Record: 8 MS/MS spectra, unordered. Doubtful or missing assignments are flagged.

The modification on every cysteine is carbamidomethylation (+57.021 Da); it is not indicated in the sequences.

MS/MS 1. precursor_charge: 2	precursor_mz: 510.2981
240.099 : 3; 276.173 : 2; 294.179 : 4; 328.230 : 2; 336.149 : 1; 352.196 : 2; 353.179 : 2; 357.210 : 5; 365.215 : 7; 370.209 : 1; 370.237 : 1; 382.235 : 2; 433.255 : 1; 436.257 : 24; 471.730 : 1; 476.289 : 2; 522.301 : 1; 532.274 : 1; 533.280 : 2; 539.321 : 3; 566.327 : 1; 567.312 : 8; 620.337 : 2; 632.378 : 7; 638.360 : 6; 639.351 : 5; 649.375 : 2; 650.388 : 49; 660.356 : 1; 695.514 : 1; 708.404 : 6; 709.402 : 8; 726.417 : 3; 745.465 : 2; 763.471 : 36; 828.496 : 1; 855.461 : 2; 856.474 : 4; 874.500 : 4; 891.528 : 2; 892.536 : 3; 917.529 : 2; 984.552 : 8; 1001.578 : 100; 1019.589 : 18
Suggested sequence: QQIK(hib)AAFK
Confidence: fairly confident
Next best: nothing close
Mods: hydroxyisobutyrylation on K4
Intensity explained: 53%
Species: Mus musculus
Measured neutral mass: 1018.582 Da
Order not fixed by the main ion series: F7-K8
Fragment annotation: b2-NH3 (240.099); y2 (294.179); b3-H2O (352.196); b3-NH3 (353.179); K(hib)AA internal (357.210); y3 (365.215); b3 (370.209); y6(2+) (382.235); y4 (436.257); b4-H2O (566.327); b4-NH3 (567.312); b5-NH3 (638.360); y5 (650.388); b6-H2O (708.404); b6 (726.417); y6 (763.471); b7-H2O (855.461); y7-NH3 (874.500); y7 (891.528); prec (1019.589)

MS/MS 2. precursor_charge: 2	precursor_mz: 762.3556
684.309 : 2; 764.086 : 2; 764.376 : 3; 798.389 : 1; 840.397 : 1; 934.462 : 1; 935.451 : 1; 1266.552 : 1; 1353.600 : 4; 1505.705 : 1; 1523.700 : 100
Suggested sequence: AVSTCAHLFW(diox)SGR
Confidence: doubtful
Next best: nothing close
Measured neutral mass: 1522.697 Da
Fragment annotation: y5 (684.309); b8 (840.397); y7 (934.462); y10 (1266.552); y11 (1353.600); prec (1523.700)

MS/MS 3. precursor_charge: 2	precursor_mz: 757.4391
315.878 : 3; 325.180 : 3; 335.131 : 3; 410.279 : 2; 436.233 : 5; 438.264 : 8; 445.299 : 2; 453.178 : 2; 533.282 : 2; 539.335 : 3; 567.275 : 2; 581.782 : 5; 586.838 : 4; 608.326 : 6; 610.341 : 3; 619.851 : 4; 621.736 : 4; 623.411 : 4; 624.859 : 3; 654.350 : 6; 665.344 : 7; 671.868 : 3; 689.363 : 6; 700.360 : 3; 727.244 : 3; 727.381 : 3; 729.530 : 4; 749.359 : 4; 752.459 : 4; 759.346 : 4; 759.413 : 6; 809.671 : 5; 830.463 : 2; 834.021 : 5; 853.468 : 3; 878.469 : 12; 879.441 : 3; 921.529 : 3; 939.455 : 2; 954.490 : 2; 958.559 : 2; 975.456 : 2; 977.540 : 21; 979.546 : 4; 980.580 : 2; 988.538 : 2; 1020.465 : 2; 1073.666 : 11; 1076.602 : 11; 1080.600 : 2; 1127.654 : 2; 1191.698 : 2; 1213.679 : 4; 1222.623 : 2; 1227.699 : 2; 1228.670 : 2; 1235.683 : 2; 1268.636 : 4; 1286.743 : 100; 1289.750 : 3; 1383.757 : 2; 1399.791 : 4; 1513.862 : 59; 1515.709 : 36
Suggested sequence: LNPIVVK(hib)EVFNR
Confidence: tentative
Next best: nothing close
Measured neutral mass: 1512.864 Da
Fragment annotation: y3 (436.233); b4 (438.264); y9-NH3(2+) (586.838); PIVVK(hib) internal (623.411); y6 (878.469); y7 (977.540); y8 (1076.602); y10 (1286.743); y11-NH3 (1383.757); prec (1513.862)

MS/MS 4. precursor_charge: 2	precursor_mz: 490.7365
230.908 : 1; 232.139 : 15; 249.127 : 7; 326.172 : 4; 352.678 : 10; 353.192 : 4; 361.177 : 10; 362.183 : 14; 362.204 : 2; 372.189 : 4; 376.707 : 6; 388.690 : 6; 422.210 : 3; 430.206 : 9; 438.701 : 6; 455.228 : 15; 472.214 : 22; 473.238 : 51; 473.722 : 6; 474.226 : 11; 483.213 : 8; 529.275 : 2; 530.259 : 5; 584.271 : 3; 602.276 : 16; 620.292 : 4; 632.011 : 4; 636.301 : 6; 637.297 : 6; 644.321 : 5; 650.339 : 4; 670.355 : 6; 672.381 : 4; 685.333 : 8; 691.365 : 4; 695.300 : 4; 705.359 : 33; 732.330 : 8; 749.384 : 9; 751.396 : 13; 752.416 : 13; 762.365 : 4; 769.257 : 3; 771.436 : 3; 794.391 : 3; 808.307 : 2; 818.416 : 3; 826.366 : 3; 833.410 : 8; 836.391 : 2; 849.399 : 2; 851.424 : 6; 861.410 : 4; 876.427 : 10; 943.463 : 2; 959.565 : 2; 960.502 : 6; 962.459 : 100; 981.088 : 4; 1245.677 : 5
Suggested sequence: EFK(hib)EEGR
Confidence: fairly confident
Next best: nothing close
Mods: hydroxyisobutyrylation on K3
Intensity explained: 29%
Species: Mus musculus
Measured neutral mass: 979.458 Da
Order not fixed by the main ion series: K3-E4, G6-R7
Fragment annotation: y2 (232.139); a2 (249.127); y5(2+) (352.678); y3 (361.177); y4-H2O (472.214); b3-H2O (473.238); b3-NH3 (474.226); b4-H2O (602.276); b4 (620.292); y6-H2O (833.410); y6 (851.424)

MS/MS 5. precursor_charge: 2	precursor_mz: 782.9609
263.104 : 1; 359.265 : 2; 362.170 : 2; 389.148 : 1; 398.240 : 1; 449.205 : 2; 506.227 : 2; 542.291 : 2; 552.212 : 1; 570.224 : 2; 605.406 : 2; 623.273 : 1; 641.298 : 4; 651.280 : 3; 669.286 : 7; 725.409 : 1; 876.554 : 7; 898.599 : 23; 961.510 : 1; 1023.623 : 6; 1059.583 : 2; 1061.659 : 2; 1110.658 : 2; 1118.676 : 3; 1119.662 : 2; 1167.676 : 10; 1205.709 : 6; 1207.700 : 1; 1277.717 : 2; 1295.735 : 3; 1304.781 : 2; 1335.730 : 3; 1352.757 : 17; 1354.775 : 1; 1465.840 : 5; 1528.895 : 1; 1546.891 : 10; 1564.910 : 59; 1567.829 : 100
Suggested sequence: VLGQGSFGK(hib)VFLVK
Confidence: fairly confident
Next best: nothing close
Mods: hydroxyisobutyrylation on K9
Intensity explained: 41%
Species: Mus musculus
Measured neutral mass: 1563.907 Da
Order not fixed by the main ion series: G8-K9, L12-K14
Fragment annotation: y3 (359.265); b4 (398.240); b6 (542.291); y5 (605.406); y7 (876.554); y8 (1023.623); b10 (1059.583); y9 (1110.658); y10 (1167.676); y11-H2O (1277.717); y11 (1295.735); y12-NH3 (1335.730); y12 (1352.757); y13 (1465.840); prec (1564.910)

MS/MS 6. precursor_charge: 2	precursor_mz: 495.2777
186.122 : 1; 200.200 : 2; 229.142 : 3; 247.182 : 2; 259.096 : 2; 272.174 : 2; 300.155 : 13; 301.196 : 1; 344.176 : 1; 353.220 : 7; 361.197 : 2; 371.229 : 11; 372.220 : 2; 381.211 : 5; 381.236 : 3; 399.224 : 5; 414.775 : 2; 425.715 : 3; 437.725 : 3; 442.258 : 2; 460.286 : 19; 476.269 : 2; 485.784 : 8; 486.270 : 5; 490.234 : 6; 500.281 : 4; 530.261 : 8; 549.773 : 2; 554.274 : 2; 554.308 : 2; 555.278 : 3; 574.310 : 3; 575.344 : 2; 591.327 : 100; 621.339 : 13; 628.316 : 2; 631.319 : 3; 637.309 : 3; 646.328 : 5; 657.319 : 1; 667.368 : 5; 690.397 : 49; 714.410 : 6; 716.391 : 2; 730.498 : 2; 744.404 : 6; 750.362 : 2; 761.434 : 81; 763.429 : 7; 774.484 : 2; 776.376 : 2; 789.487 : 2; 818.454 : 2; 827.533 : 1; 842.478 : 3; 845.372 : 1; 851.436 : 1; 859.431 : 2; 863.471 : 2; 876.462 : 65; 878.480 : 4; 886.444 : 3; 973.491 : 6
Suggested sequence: LDAVMK(hib)AR
Confidence: fairly confident
Next best: nothing close
Mods: hydroxyisobutyrylation on K6
Intensity explained: 70%
Species: Mus musculus
Measured neutral mass: 988.541 Da
Order not fixed by the main ion series: K6-R8
Fragment annotation: b3 (300.155); a4 (371.229); b4-H2O (381.211); b4 (399.224); y3 (460.286); prec-H2O(2+) (486.270); b5 (530.261); y4 (591.327); y5 (690.397); y6 (761.434); y7-NH3 (859.431); y7 (876.462)

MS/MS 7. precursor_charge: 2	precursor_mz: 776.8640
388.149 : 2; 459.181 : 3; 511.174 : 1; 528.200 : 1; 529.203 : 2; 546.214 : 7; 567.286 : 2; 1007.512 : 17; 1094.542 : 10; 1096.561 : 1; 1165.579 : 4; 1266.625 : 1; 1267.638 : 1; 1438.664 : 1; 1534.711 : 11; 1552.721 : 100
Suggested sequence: NGDTASPK(hib)EYTAGR
Confidence: tentative
Next best: nothing close
Measured neutral mass: 1551.713 Da
Fragment annotation: b4 (388.149); b5 (459.181); b6-H2O (528.200); b6 (546.214); y5 (567.286); y8 (1007.512); y9 (1094.542); y10 (1165.579); y11 (1266.625); y11+i (1267.638); y13 (1438.664); prec (1552.721)

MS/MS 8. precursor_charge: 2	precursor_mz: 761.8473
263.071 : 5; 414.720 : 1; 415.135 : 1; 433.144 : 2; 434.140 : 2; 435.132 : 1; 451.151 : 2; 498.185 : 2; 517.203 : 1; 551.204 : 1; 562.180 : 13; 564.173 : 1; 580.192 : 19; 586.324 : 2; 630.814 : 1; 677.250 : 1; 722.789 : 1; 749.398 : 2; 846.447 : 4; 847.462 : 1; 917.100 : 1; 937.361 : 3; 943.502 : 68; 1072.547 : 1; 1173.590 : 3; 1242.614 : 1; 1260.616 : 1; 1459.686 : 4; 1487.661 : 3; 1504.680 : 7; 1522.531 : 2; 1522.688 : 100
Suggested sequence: no confident match
Measured neutral mass: 1521.680 Da

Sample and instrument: The material is from Mus musculus. Enzyme used for proteolysis: trypsin. Spectra from timsTOF Pro. Charge deconvolution was applied to those fragments whose charge was readable.